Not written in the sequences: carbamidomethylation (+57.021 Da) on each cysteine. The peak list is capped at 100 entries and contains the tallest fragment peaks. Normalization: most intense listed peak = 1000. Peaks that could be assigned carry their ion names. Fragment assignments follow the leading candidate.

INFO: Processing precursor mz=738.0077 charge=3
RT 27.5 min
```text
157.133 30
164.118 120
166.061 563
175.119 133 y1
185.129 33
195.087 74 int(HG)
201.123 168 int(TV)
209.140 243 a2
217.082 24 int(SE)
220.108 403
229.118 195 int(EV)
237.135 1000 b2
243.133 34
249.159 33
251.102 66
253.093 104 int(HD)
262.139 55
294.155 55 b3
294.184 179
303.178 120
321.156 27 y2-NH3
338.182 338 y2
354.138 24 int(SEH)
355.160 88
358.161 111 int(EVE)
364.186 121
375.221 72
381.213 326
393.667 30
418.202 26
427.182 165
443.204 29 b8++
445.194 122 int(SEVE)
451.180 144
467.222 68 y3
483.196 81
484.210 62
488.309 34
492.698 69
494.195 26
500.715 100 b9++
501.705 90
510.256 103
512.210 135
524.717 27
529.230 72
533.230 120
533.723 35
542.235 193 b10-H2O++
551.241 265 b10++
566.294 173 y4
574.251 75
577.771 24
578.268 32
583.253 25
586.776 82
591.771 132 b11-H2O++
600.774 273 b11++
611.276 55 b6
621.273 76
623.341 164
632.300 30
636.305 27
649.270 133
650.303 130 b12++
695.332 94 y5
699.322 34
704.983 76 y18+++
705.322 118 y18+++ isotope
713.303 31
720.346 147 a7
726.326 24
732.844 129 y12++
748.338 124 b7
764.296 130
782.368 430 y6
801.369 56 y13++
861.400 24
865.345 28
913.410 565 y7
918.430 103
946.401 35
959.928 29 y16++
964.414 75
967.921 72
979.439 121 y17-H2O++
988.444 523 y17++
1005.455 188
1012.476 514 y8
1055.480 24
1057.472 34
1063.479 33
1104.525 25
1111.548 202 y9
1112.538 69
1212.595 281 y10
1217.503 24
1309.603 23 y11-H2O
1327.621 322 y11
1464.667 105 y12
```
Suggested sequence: VHGTSEHHDTVVMSEVEYR
Posterior probability: 99%
Not ruled out: -
Mods: none
Calculated mass: 2211.0015 Da
Error: -0.1 ppm
Intensity explained: 61%
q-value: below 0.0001
Protein match: WD domain, G-beta repeat protein (MXAN_4130, Q1D4W8)
Taxon: Myxococcus xanthus
Measured neutral mass: 2211.001 Da

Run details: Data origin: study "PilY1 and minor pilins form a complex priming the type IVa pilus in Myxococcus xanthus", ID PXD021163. The origin of the sample is Myxococcus xanthus DK 1622. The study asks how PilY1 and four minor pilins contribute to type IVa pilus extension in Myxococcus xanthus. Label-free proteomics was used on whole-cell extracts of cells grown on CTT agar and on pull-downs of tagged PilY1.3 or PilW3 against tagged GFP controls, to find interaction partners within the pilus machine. Sample details: strain: DK1622 derivative. Protein cleavage by trypsin. The instrument was Q Exactive.